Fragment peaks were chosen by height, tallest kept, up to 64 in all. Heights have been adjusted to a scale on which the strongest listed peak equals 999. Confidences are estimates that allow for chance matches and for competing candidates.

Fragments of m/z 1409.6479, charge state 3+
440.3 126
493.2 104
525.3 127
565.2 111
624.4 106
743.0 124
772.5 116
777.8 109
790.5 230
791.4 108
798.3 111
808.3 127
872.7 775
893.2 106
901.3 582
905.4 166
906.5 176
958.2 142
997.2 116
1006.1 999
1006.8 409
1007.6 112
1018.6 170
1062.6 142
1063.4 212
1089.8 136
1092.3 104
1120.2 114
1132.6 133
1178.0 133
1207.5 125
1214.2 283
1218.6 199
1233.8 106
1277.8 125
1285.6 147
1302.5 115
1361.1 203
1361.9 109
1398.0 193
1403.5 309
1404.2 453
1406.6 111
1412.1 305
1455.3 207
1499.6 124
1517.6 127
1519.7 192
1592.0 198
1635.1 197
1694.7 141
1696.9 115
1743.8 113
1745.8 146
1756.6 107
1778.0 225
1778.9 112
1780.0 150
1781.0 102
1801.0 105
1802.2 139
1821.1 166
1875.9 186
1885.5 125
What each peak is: 1006.1 y18++, 872.7 y15++ or b17++, 901.3 y16++, 1403.5 parent-H2O+++, 1214.2 b23++, 790.5 y6, 1455.3 y26++, 1361.1 b38+++ or y37-H2O+++, 1218.6 y10, 1592.0 y29++, 1635.1 y30++, 1519.7 y27++, 1018.6 y8, 905.4 y7, 1821.1 y33++, 958.2 b9, 1062.6 y19++, 1802.2 y16 isotope, 1178.0 y21++, 525.3 y4, 440.3 b5-H2O, 1885.5 y34++, 1277.8 b36+++, 772.5 y6-H2O, 1120.2 y20++, 1743.8 y15, 1406.6 y25++, 791.4 y6 isotope, 1801.0 y16
Proposed sequence: GAAEEEQQDSGSEPR[+0.9840]GDEDDIPLGPQSNVSLLDQHQHLK
How sure: more likely than not

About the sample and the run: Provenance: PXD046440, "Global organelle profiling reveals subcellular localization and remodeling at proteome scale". Species in the dataset: Homo sapiens and Human coronavirus OC43. Recorded for this sample: strain: HEK293; material: cells. Protease: trypsin. Fragmentation: HCD; instrument: Orbitrap Fusion Lumos. Fragment tolerance: 0.5 m/z.